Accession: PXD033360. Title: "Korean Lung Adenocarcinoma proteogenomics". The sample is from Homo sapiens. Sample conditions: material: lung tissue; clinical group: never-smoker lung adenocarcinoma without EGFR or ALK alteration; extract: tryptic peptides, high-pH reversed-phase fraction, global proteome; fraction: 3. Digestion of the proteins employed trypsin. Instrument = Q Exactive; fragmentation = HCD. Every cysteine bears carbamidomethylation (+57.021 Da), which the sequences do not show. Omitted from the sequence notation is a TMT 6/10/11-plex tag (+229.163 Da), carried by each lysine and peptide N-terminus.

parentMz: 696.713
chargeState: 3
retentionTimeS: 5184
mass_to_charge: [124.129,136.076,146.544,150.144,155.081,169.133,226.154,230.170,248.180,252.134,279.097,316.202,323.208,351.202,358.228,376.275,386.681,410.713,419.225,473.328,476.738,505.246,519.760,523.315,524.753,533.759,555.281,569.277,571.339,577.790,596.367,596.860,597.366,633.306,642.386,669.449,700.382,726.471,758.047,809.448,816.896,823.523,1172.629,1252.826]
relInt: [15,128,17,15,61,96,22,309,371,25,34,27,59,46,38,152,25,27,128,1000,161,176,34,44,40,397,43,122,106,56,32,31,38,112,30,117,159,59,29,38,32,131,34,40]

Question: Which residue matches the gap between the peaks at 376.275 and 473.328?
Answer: The gap equals 97.053 and corresponds to proline (P), which has a residue mass of 97.053.

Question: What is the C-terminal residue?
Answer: Residue: lysine (K).

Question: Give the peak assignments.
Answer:
y1 +K	376.28
y2 +P	473.33
y4 +PV	669.45
y5 +G	726.47
y6 +P	823.52
b1 +Q	358.23
b3 +VN	571.34
b4 +E	700.38
b5++ +H	419.23
b6++ +D	476.74
b7++ +G	505.25
b8++ +G	533.76
b9++ +A	569.28
b10++ +Q	633.31
b5-NH3++	410.71
b8-H2O++	524.75
internal PG	155.08
internal PGP	252.13
internal PGPV	351.20
cleaved tag	230.17

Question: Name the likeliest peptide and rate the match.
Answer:
- QVNEHDGGAQPGPVPK (near certain)

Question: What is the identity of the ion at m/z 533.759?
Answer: That's b8++ at m/z 533.759, in other words the first 8 residues (QVNEHDGG), charge 2+.

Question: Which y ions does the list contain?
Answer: y1, y2, y4, y5 and y6.

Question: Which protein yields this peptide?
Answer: Wolframin (WFS1, O76024), residues 206 to 221.